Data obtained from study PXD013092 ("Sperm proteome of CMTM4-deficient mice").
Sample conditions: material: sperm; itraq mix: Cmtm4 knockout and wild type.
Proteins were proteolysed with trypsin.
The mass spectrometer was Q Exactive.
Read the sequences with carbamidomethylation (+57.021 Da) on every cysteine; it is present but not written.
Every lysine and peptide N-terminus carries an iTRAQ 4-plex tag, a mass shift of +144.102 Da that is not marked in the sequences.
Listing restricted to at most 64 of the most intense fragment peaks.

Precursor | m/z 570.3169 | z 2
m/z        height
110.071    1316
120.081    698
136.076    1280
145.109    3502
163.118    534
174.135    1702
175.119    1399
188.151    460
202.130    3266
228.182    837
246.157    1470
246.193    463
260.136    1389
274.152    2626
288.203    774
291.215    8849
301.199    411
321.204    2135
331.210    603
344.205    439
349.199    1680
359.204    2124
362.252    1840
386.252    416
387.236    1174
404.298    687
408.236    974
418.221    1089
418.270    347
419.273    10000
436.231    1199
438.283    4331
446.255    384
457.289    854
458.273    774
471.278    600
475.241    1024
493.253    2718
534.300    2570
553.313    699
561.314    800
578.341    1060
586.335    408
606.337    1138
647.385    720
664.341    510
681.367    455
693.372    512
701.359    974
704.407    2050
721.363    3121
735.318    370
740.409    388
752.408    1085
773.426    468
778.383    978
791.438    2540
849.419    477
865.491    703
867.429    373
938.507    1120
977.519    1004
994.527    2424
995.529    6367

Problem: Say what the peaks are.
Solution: 291.215 is y1, 362.252 is y2, 419.273 is y3, 534.300 is y4, 647.385 is y5, 704.407 is y6, 791.438 is y7, 938.507 is y8, 202.130 is b1, 349.199 is b2, 436.231 is b3, 493.253 is b4, 606.337 is b5, 721.363 is b6, 778.383 is b7, 849.419 is b8, 773.426 is y7-H2O, 418.221 is b3-H2O, 475.241 is b4-H2O, 174.135 is a1, 321.204 is a2, 408.236 is a3, 578.341 is a5, 693.372 is a6, 561.314 is parent-H2O^2, 120.081 is F immonium, 145.109 is intact tag

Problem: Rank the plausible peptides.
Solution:
#1 GFSGLDGAK (secure, 99%)

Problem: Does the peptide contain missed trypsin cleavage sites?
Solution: No missed cleavages.